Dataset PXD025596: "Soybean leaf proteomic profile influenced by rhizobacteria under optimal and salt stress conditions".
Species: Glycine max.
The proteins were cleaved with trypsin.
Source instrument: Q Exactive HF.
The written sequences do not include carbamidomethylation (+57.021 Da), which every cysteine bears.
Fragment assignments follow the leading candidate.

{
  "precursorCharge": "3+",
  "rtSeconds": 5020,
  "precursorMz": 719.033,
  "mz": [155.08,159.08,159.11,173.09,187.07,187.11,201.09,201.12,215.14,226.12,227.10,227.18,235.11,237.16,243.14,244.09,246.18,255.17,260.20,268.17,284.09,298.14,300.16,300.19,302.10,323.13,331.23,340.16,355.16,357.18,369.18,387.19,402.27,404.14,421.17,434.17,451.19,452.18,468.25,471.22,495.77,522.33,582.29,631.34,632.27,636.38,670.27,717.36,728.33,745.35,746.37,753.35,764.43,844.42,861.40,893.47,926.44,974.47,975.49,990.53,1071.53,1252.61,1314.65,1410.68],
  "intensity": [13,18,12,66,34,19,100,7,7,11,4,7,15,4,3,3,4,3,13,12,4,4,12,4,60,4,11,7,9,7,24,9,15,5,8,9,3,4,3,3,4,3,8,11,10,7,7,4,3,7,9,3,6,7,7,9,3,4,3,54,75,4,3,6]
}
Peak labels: 260.20 y2 +LK | 331.23 y3 +A | 402.27 y4 +A | 631.34 y6 +ND | 746.37 y7 +D | 861.40 y8 +D | 1071.53 y10 +PL | 201.09 b2 +AE | 300.16 b3 +V | 387.19 b4 +S | 1410.68 y13-NH3 | 369.18 b4-H2O | 468.25 b5-H2O | 173.09 a2 | 159.11 int. VS-CO | 187.11 int. VS | 244.09 int. EN | 471.22 int. LENN | 670.27 int. PLDDND
Top candidate: AEVSVLENNKPLDDNDAALK
Estimated probability: 99%
Modifications: none | Chemical formula: C91H151N25O35 | Intensity explained: 50% | Bonds covered: 10 of 19 | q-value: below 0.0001
Likely interfering peptide: GEDFPEQNYIVK (2+), giving 187.07 b2 | 246.18 y2 | 302.10 b3 | 522.33 y4 | 764.43 y6 | 893.47 y7 | 990.53 y8 | 1252.61 y10